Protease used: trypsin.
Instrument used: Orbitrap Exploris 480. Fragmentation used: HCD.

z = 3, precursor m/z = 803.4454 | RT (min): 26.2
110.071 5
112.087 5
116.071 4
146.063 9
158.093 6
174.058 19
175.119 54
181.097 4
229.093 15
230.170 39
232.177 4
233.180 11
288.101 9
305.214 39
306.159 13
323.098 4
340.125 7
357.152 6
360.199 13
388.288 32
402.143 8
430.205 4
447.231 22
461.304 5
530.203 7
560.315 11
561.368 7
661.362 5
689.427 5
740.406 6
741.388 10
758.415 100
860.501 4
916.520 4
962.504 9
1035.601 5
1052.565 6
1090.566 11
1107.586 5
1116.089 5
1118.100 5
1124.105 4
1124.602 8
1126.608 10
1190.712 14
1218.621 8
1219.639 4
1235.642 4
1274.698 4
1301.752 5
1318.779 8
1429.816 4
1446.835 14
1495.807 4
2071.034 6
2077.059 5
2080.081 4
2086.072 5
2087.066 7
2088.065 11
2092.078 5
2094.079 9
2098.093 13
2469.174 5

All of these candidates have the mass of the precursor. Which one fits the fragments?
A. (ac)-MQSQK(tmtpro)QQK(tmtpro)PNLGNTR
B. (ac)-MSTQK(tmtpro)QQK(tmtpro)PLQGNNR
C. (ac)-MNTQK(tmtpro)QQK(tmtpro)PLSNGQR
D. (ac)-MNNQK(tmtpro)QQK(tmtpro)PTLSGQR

D, (ac)-MNNQK(tmtpro)QQK(tmtpro)PTLSGQR.

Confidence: 99%
Fragment assignments: 175.12 y1 +R | 360.20 y3 +GQ | 447.23 y4 +S | 560.32 y5 +L | 661.36 y6 +T | 758.42 y7 +P | 1190.71 y8 +K(tmtpro) | 1318.78 y9 +Q | 1446.84 y10 +Q | 174.06 b1 +(ac)-M | 288.10 b2 +N | 402.14 b3 +N | 530.20 b4 +Q | 962.50 b5 +K(tmtpro) | 1090.57 b6 +Q | 1218.62 b7 +Q | 158.09 y1-NH3 | 430.21 y4-NH3 | 740.41 y7-H2O | 741.39 y7-NH3 | 1301.75 y9-NH3 | 1429.82 y10-NH3 | 146.06 a1 | 229.09 int(NN) | 357.15 int(NNQ) | 561.37 int(QK(tmtpro)) | 689.43 int(QK(tmtpro)Q) | 112.09 immonium R-NH3 | 305.21 cleaved tag